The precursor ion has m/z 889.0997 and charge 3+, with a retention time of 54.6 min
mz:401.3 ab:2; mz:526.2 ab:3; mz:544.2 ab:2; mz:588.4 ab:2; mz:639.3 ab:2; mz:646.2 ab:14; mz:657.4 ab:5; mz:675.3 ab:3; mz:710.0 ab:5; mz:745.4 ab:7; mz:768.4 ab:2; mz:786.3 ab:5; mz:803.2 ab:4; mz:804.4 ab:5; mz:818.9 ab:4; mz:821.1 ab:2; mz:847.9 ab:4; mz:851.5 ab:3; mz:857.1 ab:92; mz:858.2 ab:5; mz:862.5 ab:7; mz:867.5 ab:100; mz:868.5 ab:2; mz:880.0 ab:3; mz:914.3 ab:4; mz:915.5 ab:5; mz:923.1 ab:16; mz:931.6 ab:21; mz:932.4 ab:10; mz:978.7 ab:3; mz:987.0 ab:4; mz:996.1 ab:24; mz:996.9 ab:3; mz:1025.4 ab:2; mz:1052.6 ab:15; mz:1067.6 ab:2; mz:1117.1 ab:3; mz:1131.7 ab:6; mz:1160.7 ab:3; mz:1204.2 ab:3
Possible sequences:
1. EESSELEQPFAQDTSSVGPDRK[TMT6plex] (prob. 99%)
Modifications: a TMT 6/10/11-plex tag on K22
Monoisotopic mass: 2664.2718 Da
Precursor mass error: +2.1 ppm
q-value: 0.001
Order not shown by the fragments: F10-A11, T14-V17, G18-D20, R21-K22
Peak assignments: 401.3 y(5)(2+), 544.2 b(5)-H2O, 588.4 y(9)(2+), 646.2 y(10)(2+), 657.4 b(6)-H2O, 675.3 b(6), 710.0 y(11)(2+), 786.3 b(7)-H2O, 804.4 b(7), 818.9 y(13)(2+), 867.5 y(14)(2+), 914.3 b(8)-H2O, 931.6 y(15)(2+), 996.1 y(16)(2+), 1052.6 y(17)(2+), 1067.6 b(20)(2+), 1117.1 y(18)(2+), 1160.7 y(19)(2+), 1204.2 y(20)(2+)

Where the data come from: The sample originates from Homo sapiens. Sample details: run type: fraction series; strain: Jurkat; material: cells; health: T-cell acute lymphoblastic leukemia cell line; time: 4 hours; tmt channels: vehicle (DMSO) x3, ALV1 1 µM, ALV2 1 µM; fraction: 11. The digest was prepared with trypsin. Run on Orbitrap Fusion Lumos, fragmented with CID. Fragment m/z values are accurate only to about 0.5.